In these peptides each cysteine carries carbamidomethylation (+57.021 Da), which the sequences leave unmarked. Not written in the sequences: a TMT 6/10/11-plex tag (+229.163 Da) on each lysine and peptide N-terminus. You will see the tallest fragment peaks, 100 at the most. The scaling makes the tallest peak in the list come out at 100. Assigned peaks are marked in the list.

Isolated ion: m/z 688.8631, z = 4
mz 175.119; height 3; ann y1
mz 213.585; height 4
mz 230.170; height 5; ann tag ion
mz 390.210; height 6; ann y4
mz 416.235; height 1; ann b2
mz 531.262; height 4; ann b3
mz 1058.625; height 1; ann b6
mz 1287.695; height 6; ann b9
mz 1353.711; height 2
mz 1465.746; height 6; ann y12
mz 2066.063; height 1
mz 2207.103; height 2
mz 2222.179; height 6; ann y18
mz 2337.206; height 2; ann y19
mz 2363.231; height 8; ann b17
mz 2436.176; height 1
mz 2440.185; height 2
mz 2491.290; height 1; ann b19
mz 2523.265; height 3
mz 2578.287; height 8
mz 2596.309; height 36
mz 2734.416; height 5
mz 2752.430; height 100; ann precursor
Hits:
#1 ADDLGKGGN(+0.98)EESTKTGNAGSR, fairly high, 85%
Modified residues: deamidation on N9
Formula: C104[13C]12H193N30[15N]3O43
Intensity explained: 70%
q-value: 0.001
From protein: Superoxide dismutase [Cu-Zn] (SOD1, P00441)
Residues: 124-144

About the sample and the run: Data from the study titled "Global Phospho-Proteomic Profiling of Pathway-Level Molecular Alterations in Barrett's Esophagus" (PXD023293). Organism of origin: Homo sapiens. Conditions of this sample: material: esophageal biopsy; multiplexed: Barrett's esophagus, paired adjacent normal and non-Barrett's control biopsies. Proteins were digested with trypsin. The mass spectrometer was Q Exactive HF-X. Processing: isotope clusters collapsed and converted to charge 1; other peaks left as measured.